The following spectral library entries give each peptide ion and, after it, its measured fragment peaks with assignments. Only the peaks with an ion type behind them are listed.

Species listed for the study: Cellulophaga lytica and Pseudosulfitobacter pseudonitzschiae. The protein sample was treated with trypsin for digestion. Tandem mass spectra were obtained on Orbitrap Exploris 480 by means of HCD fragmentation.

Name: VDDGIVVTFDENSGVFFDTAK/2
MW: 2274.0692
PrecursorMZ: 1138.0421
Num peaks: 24
286.140 32 int. DGI
288.083 21 int. DDG
319.198 11 y3
385.209 24 int. DGIV
387.151 52 b4
401.167 56 int. DDGI
434.224 19 y4
472.243 72 a5
482.225 14 b5-H2O
500.236 100 b5
571.309 26 a6
581.293 38 y5
599.304 58 b6
698.377 11 b7
728.362 48 y6
884.454 19 y8
971.486 17 y9
1085.531 19 y10
1214.563 22 y11
1329.597 40 y12
1476.667 39 y13
1577.712 71 y14
1676.794 39 y15
1775.862 21 y16
Match confidence: 99%

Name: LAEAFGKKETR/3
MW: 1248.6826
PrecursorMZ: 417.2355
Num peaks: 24
102.055 4 immonium E
120.081 8 immonium F
157.134 22 a2
158.092 3 y1-NH3
173.092 9 int. AE-CO
175.119 18 y1
185.128 13 b2
186.124 7 int. GK
201.087 11 int. AE
272.125 7 int. AEA
276.167 15 y2
331.203 3 y5++
359.716 9 y6++
405.212 6 y3
433.249 26 y7++
468.767 30 y8++
524.283 28 y9-H2O++
533.291 68 y9++
559.799 2 y10-H2O++
568.807 100 y10++
661.391 4 y5
718.423 19 y6
865.493 10 y7
936.535 7 y8
Match confidence: 99%

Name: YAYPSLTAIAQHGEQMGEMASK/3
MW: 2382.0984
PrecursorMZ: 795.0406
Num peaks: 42
110.071 3 immonium H
129.102 4 y1-H2O
136.076 100 immonium Y
147.112 4 y1
157.097 3 int. PS-CO
185.092 5 int. PS
207.113 27 a2
233.128 3 int. YP-CO
234.145 7 y2
235.108 44 b2
261.124 3 int. YP
280.166 6 int. PSL-H2O
298.177 4 int. PSL
305.181 5 y3
398.171 8 b3
399.225 4 int. PSLT
436.224 7 y4
470.261 8 int. PSLTA
583.345 6 int. PSLTAI
602.760 5 y11++
622.285 7 y6
662.654 20 y19+++
702.303 8 y13++
717.008 10 y20+++
753.326 4 y7
758.848 7 y14++
844.890 19 y16++
881.377 4 y8
901.438 11 y17++
935.946 4 y18-H2O++
944.952 19 y18++
984.470 5 y19-H2O++
984.967 8 y19-NH3++
993.476 66 y19++
1067.451 16 y10
1075.011 8 y20++
1075.505 13 b20++
1204.507 13 y11
1315.548 4 y12-NH3
1332.567 4 y12
1403.612 12 y13
1516.712 4 y14
Match confidence: 99%

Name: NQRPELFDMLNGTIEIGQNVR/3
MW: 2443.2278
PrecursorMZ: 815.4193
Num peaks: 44
104.053 23 immonium M
120.081 12 immonium F
158.093 6 y1-NH3
175.119 10 y1
186.087 7 int. GQ
187.145 6 int. TI-CO
215.139 8 int. TI
228.135 6 int. LN
243.108 5 b2
243.135 9 int. EL
274.188 5 y2
299.172 6 int. IGQ
388.230 12 y3
399.210 19 b3
500.747 43 b8++
516.290 13 y4
566.267 17 b9++
573.310 100 y5
602.279 5 int. PELFD
622.805 9 b10++
625.307 8 b5
686.394 71 y6
708.345 13 b12++
738.387 20 b6
749.857 9 b13-H2O++
750.357 16 b13-NH3++
758.864 5 b13++
797.426 10 y7-H2O
806.397 7 b14-H2O++
871.422 5 b15-NH3++
885.457 18 b7
928.521 61 y8
1000.486 79 b8
1029.567 17 y9
1086.593 36 y10
1131.526 58 b9
1165.593 5 y20++
1182.617 12 y11-H2O
1183.615 12 y11-NH3
1200.634 42 y11
1216.620 6 a10
1244.607 28 b10
1358.648 8 b11
1499.708 7 b13-NH3
Match confidence: 99%